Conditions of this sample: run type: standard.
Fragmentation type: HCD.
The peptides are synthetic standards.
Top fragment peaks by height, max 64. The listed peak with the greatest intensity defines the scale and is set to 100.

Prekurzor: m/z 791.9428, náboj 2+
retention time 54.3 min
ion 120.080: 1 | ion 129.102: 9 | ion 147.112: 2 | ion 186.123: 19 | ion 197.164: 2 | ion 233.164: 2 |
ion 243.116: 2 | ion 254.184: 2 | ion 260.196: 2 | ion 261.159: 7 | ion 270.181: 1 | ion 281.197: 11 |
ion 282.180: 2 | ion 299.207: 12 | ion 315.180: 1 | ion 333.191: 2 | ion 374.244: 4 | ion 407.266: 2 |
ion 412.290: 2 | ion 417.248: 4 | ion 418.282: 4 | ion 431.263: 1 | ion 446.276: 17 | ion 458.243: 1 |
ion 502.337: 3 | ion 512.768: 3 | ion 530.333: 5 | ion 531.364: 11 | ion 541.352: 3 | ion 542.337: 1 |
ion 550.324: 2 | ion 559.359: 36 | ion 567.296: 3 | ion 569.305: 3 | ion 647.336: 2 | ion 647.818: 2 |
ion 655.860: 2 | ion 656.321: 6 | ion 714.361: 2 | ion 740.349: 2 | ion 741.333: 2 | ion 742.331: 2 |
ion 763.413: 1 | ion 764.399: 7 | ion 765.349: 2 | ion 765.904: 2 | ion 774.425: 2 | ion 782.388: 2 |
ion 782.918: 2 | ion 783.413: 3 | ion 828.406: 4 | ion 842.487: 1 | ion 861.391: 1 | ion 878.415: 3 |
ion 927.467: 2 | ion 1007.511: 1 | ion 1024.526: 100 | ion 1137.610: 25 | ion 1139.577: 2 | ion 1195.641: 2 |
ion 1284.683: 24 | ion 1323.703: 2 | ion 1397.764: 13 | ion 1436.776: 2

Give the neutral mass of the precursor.
From (m/z − 1.00728) × 2 we get 1581.871 Da.

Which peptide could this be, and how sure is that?
1. GKLFLPVNFC[Carbamidomethyl]FLK (99%)

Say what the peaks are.
147.112 y1, 260.196 y2, 407.266 y3, 567.296 y4, 714.361 y5, 828.406 y6, 927.467 y7, 1024.526 y8, 512.768 y8²⁺, 1137.610 y9, 569.305 y9²⁺, 1284.683 y10, 1397.764 y11, 186.123 b2, 299.207 b3, 446.276 b4, 559.359 b5, 1436.776 b12, 129.102 y1-H2O, 281.197 b3-H2O, 282.180 b3-NH3, 541.352 b5-H2O, 542.337 b5-NH3, 418.282 a4, 531.364 a5, 233.164 LF-CO internal, 261.159 LF internal, 374.244 LFL internal, 502.337 KLFL internal, 120.080 imm(F)